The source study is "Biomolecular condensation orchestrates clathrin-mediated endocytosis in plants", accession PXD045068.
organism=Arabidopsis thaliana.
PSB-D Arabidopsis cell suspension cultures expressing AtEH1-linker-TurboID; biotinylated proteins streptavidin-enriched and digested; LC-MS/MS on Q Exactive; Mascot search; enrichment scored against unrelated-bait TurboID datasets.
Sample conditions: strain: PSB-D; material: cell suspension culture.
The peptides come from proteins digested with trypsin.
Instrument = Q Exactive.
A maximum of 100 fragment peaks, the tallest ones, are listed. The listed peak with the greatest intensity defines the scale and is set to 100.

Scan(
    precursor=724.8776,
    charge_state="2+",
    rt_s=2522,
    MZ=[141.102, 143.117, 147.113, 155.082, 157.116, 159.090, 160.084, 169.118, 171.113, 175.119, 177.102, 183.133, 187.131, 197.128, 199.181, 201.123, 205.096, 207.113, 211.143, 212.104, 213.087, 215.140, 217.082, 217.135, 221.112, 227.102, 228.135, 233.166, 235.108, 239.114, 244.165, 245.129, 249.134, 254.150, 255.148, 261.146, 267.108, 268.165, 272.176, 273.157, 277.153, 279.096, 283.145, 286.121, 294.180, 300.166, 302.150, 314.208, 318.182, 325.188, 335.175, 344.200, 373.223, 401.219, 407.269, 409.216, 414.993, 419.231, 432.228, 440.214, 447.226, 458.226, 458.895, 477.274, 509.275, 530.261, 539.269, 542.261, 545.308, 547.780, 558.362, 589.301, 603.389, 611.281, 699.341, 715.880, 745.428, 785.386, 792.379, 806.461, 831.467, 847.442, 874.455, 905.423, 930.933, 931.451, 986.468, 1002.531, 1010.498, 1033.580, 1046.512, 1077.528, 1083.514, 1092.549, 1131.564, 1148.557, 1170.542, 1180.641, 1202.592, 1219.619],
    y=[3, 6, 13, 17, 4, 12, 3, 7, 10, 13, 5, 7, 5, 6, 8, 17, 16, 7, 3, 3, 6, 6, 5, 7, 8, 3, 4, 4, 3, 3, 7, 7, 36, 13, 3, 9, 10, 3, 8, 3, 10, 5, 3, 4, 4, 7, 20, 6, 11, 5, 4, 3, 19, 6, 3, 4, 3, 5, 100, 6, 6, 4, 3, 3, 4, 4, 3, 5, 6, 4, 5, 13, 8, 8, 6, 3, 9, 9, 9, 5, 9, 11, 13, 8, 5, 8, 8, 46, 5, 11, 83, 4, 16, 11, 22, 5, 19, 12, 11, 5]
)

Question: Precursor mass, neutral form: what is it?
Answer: From (m/z − 1.00728) × 2 we get 1447.741 Da.

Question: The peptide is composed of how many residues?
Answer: Number of residues: 14.

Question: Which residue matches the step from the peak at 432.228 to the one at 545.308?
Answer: Subtraction gives 113.080, which matches the residue mass of leucine or isoleucine (L/I) (113.084).

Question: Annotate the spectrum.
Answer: 147.113 [y1 +K] | 335.175 [y3 +GM] | 432.228 [y4 +P] | 545.308 [y5 +I] | 745.428 [y7 +SL] | 373.223 [y7++] | 1002.531 [y10 +GAE] | 1131.564 [y11 +E] | 205.096 [b2 +FG] | 318.182 [b3 +L] | 447.226 [b4 +E] | 300.166 [b3-H2O] | 177.102 [a2] | 419.231 [a4] | 715.880 [p-H2O++] | 268.165 [IPG internal] | 286.121 [PGM internal] | 314.208 [SLI internal]

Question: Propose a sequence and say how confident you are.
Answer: FGLEGAESLIPGMK (99%)

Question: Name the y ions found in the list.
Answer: y1, y3, y4, y5, y7, y10 and y11.